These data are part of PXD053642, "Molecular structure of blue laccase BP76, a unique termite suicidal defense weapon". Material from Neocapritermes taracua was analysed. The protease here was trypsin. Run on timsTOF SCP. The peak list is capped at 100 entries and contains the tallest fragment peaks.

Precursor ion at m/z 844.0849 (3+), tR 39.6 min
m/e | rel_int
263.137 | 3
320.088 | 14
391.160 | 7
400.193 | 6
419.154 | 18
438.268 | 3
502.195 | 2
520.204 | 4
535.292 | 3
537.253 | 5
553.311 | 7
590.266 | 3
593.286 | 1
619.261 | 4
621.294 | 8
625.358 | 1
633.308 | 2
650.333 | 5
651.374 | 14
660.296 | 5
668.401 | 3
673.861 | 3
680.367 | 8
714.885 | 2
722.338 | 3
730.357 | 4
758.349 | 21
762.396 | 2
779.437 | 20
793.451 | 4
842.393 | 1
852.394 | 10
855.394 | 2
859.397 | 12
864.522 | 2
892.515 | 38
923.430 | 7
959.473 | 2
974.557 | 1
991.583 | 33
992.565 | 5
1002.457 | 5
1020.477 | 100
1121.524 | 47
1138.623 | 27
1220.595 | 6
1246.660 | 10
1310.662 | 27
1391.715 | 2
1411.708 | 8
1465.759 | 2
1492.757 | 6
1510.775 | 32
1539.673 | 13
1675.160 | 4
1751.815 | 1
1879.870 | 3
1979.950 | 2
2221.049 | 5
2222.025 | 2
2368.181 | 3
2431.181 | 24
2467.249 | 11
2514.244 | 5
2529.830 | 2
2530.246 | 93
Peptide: VPLGANVQIVM(+15.99)GDVTPASDLHHPF (99%)
Modified residues: oxidation on M11; Molecular formula: C113H176N30O34S; Calculated monoisotopic mass: 2529.2686 Da; Error: -14.1 ppm; Cleavages seen: 17 of 23; From protein: Laccase BP76 (A0A0S3AND7); Neutral mass: 2529.233 Da; Cleavage: one end was not made by the enzyme; Residues the ladder does not order: P2-L3, G4-A5, N6-V7, G12-D13, S18-D19, P23-F24
Fragment assignments: {"y9": 1020.477, "precursor": 2530.246, "y10": 1121.524, "b9": 892.515, "b10": 991.583, "b15": 1510.775, "b13": 1310.662, "b11": 1138.623, "y23": 2431.181, "b8": 779.437, "VM(+15.99)GD internal": 419.154, "M(+15.99)GD internal": 320.088, "b7": 651.374, "y14": 1539.673, "y7": 852.394, "b13-64": 1246.660, "PASDLH internal": 621.294, "y8": 923.430, "y11": 1220.595, "b15-18": 1492.757, "y3": 400.193, "y9-18": 1002.457, "y5": 650.333, "y4": 537.253, "y21": 2221.049, "y2": 263.137, "b5": 438.268, "y17": 1879.870, "a9": 864.522, "b14-18": 1391.715, "b10-17": 974.557, "y16": 1751.815}